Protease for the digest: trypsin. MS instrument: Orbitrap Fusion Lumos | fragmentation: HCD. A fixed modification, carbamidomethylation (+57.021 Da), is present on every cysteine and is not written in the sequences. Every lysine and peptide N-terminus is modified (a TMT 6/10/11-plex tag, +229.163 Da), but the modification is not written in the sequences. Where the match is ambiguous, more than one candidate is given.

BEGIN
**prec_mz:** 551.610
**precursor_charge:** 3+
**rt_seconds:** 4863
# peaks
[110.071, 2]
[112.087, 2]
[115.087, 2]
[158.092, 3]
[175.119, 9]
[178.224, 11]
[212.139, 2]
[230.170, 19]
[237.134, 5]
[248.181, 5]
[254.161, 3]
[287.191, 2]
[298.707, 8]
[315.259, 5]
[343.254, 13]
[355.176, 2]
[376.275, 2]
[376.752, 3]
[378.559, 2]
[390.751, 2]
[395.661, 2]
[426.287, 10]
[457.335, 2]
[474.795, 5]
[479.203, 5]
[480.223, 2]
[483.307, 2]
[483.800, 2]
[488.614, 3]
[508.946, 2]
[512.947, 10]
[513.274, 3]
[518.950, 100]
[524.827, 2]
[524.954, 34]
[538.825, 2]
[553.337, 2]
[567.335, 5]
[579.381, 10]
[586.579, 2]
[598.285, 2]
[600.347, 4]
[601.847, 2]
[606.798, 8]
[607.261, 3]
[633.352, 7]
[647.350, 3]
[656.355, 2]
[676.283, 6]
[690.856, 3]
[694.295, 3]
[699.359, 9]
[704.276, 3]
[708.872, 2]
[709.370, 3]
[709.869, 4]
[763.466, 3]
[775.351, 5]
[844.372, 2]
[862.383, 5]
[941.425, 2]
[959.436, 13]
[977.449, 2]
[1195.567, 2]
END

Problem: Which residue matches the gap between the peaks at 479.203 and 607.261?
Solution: The residue matching the gap of 128.058 is glutamine (Q), residue mass 128.059.

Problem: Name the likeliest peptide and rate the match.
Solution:
- IPRPSVS(+79.97)QGCSR [confident]

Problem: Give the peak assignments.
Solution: 112.087 is immonium R-NH3; 158.092 is y1-NH3+; 175.119 is y1+; 230.170 is whole tag; 254.161 is int. PR; 298.707 is b3++; 315.259 is a1+; 343.254 is b1+; 390.751 is b5++; 474.795 is b7-H3PO4++; 479.203 is y4+; 480.223 is y9-H3PO4++; 518.950 is parent-H3PO4+++; 538.825 is b8-H3PO4++; 567.335 is b9-H3PO4++; 579.381 is b3-NH3+; 606.798 is y11-H3PO4++; 607.261 is y5+; 647.350 is b10-H3PO4++; 676.283 is y6-H3PO4+; 763.466 is b5-NH3+; 775.351 is y7-H3PO4+; 862.383 is y8-H3PO4+; 959.436 is y9-H3PO4+

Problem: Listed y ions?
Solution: y1, y4 and y5.

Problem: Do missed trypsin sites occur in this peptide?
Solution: Count: 0.

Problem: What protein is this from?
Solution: CLIP-associating protein 2 (Clasp2, Q8BRT1), residues 525 to 536.